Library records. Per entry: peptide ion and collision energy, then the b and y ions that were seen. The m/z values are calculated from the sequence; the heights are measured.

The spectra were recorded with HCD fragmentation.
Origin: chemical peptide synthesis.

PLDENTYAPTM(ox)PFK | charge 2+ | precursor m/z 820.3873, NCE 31
736.370:100.0[y6] 391.234:77.0[y3] 326.171:67.0[b3] 807.407:53.0[y7] 455.214:43.0[b4] 970.470:39.0[y8]
211.144:32.0[b2] 1071.518:24.0[y9] 1429.630:21.0[y12] 569.257:19.0[b5] 1185.561:18.0[y10] 904.405:15.0[b8]
294.181:12.0[y2] 538.269:11.0[y4] 670.304:11.0[b6] 147.113:10.0[y1] 833.368:10.0[b7] 1314.604:8.0[y11]
639.317:4.0[y5] 1249.541:3.0[b11] 1542.714:3.0[y13]

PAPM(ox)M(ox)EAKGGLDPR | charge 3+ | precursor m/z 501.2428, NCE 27
272.172:100.0[y2] 615.778:51.0[b12(2+)] 667.316:11.0[y12(2+)] 169.097:9.0[b2] 702.834:3.0[y13(2+)] 760.300:3.0[b7]
175.119:2.0[y1] 614.326:2.0[y6] 689.263:1.0[b6]

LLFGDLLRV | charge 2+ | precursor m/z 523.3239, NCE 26
819.472:100.0[y7] 227.175:34.0[b2] 672.404:29.0[y6] 410.240:15.0[y7(2+)] 932.556:8.0[y8] 615.382:6.0[y5]
500.355:5.0[y4] 387.271:3.0[y3] 466.782:3.0[y8(2+)] 374.244:2.0[b3] 464.784:1.0[b8(2+)]

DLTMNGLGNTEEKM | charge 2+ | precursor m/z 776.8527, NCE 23
808.351:100.0[y7] 330.166:85.0[b3] 662.797:74.0[y12(2+)] 1092.499:69.0[y10] 978.456:64.0[y9] 229.118:46.0[b2]
278.153:41.0[y2] 1223.539:31.0[y11] 407.196:27.0[y3] 921.435:23.0[y8] 637.286:22.0[y5] 536.238:19.0[y4]
751.329:18.0[y6] 612.273:16.0[y11(2+)] 575.249:15.0[b5] 632.271:14.0[b6] 1324.587:14.0[y12] 745.355:13.0[b7]
461.206:12.0[b4] 150.058:9.0[y1] 1275.552:8.0[b12] 702.327:7.0[b13(2+)] 546.753:6.0[y10(2+)] 1017.467:6.0[b10]
1146.510:5.0[b11] 802.376:4.0[b8] 916.419:4.0[b9] 719.339:2.0[y13(2+)]

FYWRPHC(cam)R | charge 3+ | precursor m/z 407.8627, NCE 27
456.224:100.0[y6(2+)] 537.756:79.0[y7(2+)] 569.261:12.0[y4] 363.185:5.0[y5(2+)] 175.119:3.0[y1] 311.139:2.0[b2]
285.134:1.0[y4(2+)] 335.150:1.0[y2]

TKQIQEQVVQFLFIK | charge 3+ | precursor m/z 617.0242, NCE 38
407.265:100.0[y3] 667.418:75.0[y5] 894.545:70.0[y7] 260.197:68.0[y2] 147.113:67.0[y1] 795.476:66.0[y6]
358.208:61.0[b3] 230.150:58.0[b2] 471.293:49.0[b4] 520.349:49.0[y4] 856.452:47.0[b7] 599.351:33.0[b5]
728.394:28.0[b6] 364.701:25.0[b6(2+)] 955.521:22.0[b8] 398.242:20.0[y6(2+)] 993.613:17.0[y8] 428.730:14.0[b7(2+)]
300.179:12.0[b5(2+)] 478.264:8.0[b8(2+)] 746.432:6.0[y12(2+)] 1054.589:4.0[b9] 1121.672:3.0[y9] 527.798:2.0[b9(2+)]
665.362:2.0[b11(2+)]

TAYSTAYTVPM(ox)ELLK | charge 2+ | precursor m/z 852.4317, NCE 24
746.412:100.0[y6] 1109.591:81.0[y9] 946.528:63.0[y8] 1180.628:35.0[y10] 845.480:34.0[y7] 595.272:20.0[b6]
1281.676:17.0[y11] 336.155:16.0[b3] 1368.708:14.0[y12] 423.187:10.0[b4] 173.092:9.0[b2] 758.336:9.0[b7]
766.389:9.0[y13(2+)] 524.235:6.0[b5] 260.197:5.0[y2] 859.383:5.0[b8] 958.452:5.0[b9] 147.113:4.0[y1]
373.281:2.0[y3] 1531.771:2.0[y13] 649.359:1.0[y5]